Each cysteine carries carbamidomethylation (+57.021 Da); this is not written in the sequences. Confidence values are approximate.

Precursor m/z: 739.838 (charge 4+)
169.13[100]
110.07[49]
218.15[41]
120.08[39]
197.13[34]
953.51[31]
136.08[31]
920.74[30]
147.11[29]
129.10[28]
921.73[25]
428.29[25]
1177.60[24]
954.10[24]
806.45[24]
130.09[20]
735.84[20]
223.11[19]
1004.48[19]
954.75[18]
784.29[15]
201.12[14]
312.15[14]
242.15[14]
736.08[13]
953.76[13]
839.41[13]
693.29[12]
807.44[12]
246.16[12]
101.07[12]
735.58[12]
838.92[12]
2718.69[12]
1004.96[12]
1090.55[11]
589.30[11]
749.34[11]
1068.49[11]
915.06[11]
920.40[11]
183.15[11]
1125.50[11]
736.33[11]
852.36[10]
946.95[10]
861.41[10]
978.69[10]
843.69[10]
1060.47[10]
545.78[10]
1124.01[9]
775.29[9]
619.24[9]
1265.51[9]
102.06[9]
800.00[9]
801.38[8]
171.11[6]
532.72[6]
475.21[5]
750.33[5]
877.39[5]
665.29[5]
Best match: PVDEN[Deamidated]HQQDGDEDSLVSHFYTNPIAK
P(correct): 95%
Not ruled out: none in contention
Mods: deamidation on N5; Explained intensity: 67%; Backbone bonds with an ion: 15 of 25; Neutral mass: 2955.323 Da
Explained peaks: 169.13 -> a2 | 110.07 -> H immonium | 218.15 -> y2 | 120.08 -> F immonium | 197.13 -> b2 | 953.51 -> y8 | 136.08 -> Y immonium | 920.74 -> y24^3 | 147.11 -> y1 | 129.10 -> y1-H2O | 428.29 -> y4 | 1177.60 -> y10 | 806.45 -> y7 | 130.09 -> y1-NH3 | 1004.48 -> y18^2 | 784.29 -> b14^2 | 201.12 -> y2-NH3 | 312.15 -> b3 | 953.76 -> y25^3 | 693.29 -> b6 | 101.07 -> Q immonium | 735.58 -> prec-NH3^4 | 1090.55 -> y9 | 589.30 -> y10^2 | 1068.49 -> y19^2 | 946.95 -> y17^2 | 843.69 -> b22^3 | 545.78 -> y9^2 | 1124.01 -> y20-NH3^2 | 775.29 -> b14-H2O^2 | 102.06 -> E immonium | 532.72 -> b9^2 | 475.21 -> b8^2 | 665.29 -> a6

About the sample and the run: The sample was obtained from Homo sapiens. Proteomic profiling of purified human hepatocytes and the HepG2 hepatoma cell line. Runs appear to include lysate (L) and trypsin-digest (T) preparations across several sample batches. Conditions of this sample: method: Q Exactive, LC-MS/MS. For digestion, trypsin was used. Ion dissociation was performed by HCD.